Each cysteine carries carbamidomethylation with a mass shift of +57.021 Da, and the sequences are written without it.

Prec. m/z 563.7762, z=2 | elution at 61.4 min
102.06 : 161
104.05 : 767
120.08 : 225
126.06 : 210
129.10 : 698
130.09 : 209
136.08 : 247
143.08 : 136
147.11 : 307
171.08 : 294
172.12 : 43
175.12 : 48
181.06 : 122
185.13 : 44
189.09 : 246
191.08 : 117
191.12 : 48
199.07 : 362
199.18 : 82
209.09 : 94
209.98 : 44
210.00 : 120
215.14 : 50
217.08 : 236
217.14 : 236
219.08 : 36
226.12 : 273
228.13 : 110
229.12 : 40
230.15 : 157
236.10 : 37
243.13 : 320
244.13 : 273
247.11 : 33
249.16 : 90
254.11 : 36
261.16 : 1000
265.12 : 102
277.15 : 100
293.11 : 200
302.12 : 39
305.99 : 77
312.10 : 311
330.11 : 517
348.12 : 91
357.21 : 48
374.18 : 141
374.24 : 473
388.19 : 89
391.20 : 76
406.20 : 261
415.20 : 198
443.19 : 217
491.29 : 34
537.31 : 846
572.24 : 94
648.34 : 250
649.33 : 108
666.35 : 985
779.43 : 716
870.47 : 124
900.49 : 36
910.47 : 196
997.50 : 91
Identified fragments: 147.11 = y(1) +K; 261.16 = y(2) +N; 374.24 = y(3) +L; 537.31 = y(4) +Y; 666.35 = y(5) +E; 779.43 = y(6) +L; 910.47 = y(7) +M; 997.50 = y(8) +S; 217.08 = b(2) +ES; 348.12 = b(3) +M; 129.10 = y(1)-18; 130.09 = y(1)-17; 244.13 = y(2)-17; 357.21 = y(3)-17; 648.34 = y(5)-18; 199.07 = b(2)-18; 330.11 = b(3)-18; 443.19 = b(4)-18; 572.24 = b(5)-18; 102.06 = a(1); 189.09 = a(2); 191.08 = int SM-28; 215.14 = int LE-28; 219.08 = int SM; 228.13 = int LN; 243.13 = int LE; 249.16 = int YL-28; 265.12 = int EY-28; 277.15 = int YL; 293.11 = int EY; 374.18 = int MLE; 388.19 = int LEY-18; 391.20 = int YLN; 406.20 = int LEY; 104.05 = M immonium; 136.08 = Y immonium
Sequence: ESMLEYLNK (almost certain)
Modified residues: none
Calculated monoisotopic mass: 1125.5376 Da
Precursor error: +0.2 ppm
Intensity explained: 77%
Cleavages seen: 8 of 8
From protein: Peptidase, M16 family (CD630_13200, Q18BI7)
Taxon: Clostridioides difficile

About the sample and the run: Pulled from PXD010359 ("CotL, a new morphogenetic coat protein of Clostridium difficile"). Origin (species): Clostridioides difficile 630. Conditions of this sample: strain: 630; material: spores; extract: total spore proteins, urea 8 M. The proteins had been digested by trypsin. MS2 spectra: HCD, acquired on Q Exactive HF.